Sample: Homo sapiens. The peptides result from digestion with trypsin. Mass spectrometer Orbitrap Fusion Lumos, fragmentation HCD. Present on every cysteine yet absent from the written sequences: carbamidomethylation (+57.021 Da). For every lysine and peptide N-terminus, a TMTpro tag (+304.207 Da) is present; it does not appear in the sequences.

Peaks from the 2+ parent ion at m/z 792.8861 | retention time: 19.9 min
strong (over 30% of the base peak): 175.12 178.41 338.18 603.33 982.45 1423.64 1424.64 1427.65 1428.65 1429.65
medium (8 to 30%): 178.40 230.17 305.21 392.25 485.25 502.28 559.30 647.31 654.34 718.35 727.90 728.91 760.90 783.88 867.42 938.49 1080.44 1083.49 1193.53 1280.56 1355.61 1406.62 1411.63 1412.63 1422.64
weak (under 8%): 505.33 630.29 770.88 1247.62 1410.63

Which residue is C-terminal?
Arginine [R].

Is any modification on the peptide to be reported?
Nope.

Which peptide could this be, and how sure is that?
* SLCSDDTPMVR | near certain

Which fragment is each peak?
y_1 = 175.12 | tag ion = 305.21 | b_1 = 392.25 | y_4-NH3 = 485.25 | y_4 = 502.28 | b_2 = 505.33 | y_5 = 603.33 | y_6 = 718.35 | prec-H2O²⁺ = 783.88 | b_5 = 867.42 | b_6 = 982.45 | y_9 = 1080.44 | b_7 = 1083.49 | y_10 = 1193.53

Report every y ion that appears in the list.
y1, y4, y5, y6, y9 and y10.

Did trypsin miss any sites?
No, none.

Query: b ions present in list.
b1, b2, b5, b6 and b7.

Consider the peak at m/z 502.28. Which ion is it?
You are looking at y_4 at m/z 502.28, which corresponds to the last 4 residues (PMVR), charge 1+.